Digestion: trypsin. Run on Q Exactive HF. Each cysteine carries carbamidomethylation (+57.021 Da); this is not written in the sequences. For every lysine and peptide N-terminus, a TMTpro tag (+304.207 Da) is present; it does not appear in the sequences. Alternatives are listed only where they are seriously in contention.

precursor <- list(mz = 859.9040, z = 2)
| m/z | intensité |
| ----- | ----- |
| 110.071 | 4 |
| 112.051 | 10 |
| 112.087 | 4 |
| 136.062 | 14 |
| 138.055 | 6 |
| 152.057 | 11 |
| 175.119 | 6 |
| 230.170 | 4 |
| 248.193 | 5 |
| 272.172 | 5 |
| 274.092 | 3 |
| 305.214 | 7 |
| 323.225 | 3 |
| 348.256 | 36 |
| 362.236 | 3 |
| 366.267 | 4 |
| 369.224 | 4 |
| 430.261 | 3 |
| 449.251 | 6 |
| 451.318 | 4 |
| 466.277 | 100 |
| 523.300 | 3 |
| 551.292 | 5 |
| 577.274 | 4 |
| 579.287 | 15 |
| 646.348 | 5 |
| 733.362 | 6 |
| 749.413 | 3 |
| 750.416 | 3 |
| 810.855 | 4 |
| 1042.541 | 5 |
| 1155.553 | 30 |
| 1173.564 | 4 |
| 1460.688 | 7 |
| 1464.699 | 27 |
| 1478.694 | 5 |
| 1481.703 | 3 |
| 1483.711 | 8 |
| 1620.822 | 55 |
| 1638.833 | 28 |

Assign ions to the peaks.
112.087 (R-17 immonium) | 175.119 (y1) | 272.172 (y2) | 305.214 (cleaved tag) | 362.236 (b1) | 369.224 (y3) | 449.251 (y4-17) | 466.277 (y4) | 551.292 (a3) | 579.287 (b3) | 733.362 (b5) | 1042.541 (y12-98) | 1155.553 (b11-98)

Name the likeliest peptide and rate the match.
GGCPGPGGAGT(ph)PPPR, 0.99

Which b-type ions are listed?
b1, b3 and b5.

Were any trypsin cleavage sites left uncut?
Zero missed sites.

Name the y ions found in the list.
y1, y2, y3 and y4.